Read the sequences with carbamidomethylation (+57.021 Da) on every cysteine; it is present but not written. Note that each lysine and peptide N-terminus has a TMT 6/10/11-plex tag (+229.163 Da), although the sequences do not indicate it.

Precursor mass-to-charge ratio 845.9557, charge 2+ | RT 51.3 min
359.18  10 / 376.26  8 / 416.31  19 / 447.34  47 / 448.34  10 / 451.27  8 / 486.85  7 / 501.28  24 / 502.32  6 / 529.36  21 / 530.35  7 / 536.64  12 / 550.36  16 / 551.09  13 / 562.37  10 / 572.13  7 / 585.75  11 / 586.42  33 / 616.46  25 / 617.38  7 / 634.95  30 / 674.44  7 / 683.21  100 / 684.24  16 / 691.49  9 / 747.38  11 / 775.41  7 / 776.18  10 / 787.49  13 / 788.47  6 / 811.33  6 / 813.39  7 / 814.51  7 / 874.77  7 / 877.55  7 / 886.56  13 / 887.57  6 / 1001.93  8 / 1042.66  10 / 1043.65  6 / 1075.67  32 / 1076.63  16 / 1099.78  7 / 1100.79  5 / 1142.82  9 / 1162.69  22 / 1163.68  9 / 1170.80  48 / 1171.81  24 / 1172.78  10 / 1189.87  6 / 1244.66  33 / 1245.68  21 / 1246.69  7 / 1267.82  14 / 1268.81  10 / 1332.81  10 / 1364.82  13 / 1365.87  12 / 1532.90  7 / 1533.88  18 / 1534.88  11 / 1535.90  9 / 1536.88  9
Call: EGISPTWEDAK
Confidence in the match: confident, 99%
Molecular formula: C70[13C]8H121N15[15N]2O24; Precursor error: -0.6 ppm; Intensity explained: 38%; Cleavages seen: 9 of 10; From protein: Uncharacterized protein (PECAL_4P03150, A0A8J2WM11); Organism: Pelagomonas calceolata; Observed mass: 1689.897 Da; Order not fixed by the main ion series: P5-T6
Fragment ions: [(376.26, "y(1)"), (447.34, "y(2)"), (562.37, "y(3)"), (691.49, "y(4)"), (877.55, "y(5)"), (1075.67, "y(7)"), (1162.69, "y(8)"), (1332.81, "y(10)"), (359.18, "b(1)"), (416.31, "b(2)"), (529.36, "b(3)"), (616.46, "b(4)"), (814.51, "b(6)"), (1244.66, "b(9)"), (674.44, "y(4)-NH3"), (501.28, "a(3)"), (448.34, "y(2) 13C"), (530.35, "b(3) 13C"), (617.38, "b(4) 13C"), (1076.63, "y(7) 13C"), (1163.68, "y(8) 13C"), (1245.68, "b(9) 13C")]

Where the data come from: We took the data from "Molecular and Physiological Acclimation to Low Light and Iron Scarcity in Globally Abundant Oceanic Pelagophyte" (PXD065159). The biological material was derived from Pelagomonas calceolata. Experimental condition: strain: CCMP1756; material: cells; medium: Aquil synthetic seawater; mixed conditions: iron replete, deplete and resupply at high and low light, day and night, plus pooled reference; fraction: 4. Enzyme used for proteolysis: trypsin. Fragment spectra were generated by CID and measured on LTQ Orbitrap Velos. Fragment m/z values are accurate only to about 0.5.